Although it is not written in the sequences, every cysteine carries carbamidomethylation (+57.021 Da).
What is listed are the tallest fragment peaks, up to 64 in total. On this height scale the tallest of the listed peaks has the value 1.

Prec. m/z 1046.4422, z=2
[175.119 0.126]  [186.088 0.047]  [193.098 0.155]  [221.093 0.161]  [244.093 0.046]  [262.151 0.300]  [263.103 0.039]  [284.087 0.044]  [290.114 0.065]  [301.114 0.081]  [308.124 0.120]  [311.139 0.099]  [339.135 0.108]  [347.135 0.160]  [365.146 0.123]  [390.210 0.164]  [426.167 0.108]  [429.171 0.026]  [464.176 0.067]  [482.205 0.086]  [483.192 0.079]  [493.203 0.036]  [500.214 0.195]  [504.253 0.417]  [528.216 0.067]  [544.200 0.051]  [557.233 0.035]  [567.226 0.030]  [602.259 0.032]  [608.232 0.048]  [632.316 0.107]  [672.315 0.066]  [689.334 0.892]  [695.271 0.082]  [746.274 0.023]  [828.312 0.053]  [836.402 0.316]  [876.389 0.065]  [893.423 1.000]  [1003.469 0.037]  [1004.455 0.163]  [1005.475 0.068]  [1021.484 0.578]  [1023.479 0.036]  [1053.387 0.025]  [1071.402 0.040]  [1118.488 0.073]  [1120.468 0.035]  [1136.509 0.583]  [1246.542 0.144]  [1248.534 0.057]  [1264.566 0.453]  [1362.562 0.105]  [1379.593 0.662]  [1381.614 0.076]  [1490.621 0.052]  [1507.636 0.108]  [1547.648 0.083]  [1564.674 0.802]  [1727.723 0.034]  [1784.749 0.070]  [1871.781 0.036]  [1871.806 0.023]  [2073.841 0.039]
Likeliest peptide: GYSGYGQDQDQGFGQNQSR (confidence 99%)
Theoretical neutral mass: 2090.8678 Da
Explained intensity: 82%
Backbone bonds with an ion: 16 of 18
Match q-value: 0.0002
Precursor neutral mass: 2090.870 Da
Residues whose order the peaks leave open: G1-Y2, G6-Q7
Explained peaks: y1 (175.119), y2 (262.151), y3 (390.210), y4 (504.253), y5 (632.316), y6 (689.334), y7 (836.402), y8 (893.423), y9 (1021.484), y10 (1136.509), y11 (1264.566), y12 (1379.593), y14 (1564.674), y15 (1727.723), y16 (1784.749), y17 (1871.781), b2 (221.093), b3 (308.124), b4 (365.146), b8 (828.312), b10 (1071.402), y8-NH3 (876.389), y9-H2O (1003.469), y9-NH3 (1004.455), y10-H2O (1118.488), y12-NH3 (1362.562), y13-NH3 (1490.621), y14-NH3 (1547.648), b3-H2O (290.114), b4-H2O (347.135), b6-H2O (567.226), b10-H2O (1053.387), a2 (193.098), int. GQ (186.088), int. QD (244.093), int. GQD (301.114), int. GQDQ (429.171), int. YGQD (464.176)

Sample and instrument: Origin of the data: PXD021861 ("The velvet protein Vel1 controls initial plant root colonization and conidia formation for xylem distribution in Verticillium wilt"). The sample is from Verticillium dahliae JR2. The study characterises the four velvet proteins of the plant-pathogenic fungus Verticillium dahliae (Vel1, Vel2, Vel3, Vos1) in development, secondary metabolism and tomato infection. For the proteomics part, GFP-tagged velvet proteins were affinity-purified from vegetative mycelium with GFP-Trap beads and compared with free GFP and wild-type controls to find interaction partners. Mycelium grown 72 h in potato dextrose medium; lysate GFP-Trap pull-down, glycine elution, chloroform-methanol precipitation, RapiGest, trypsin digestion, StageTip cleanup; nanoLC on PepMap C18 50 cm column, Q Exactive HF, HCD, label-free quantification. Sample details: strain: JR2; material: mycelium; medium: potato dextrose medium; time: 72 h growth; extract: GFP-Trap affinity pull-down. enzyme=trypsin. Spectrometer: Q Exactive HF. Note that fragments of known charge are reported as if singly charged.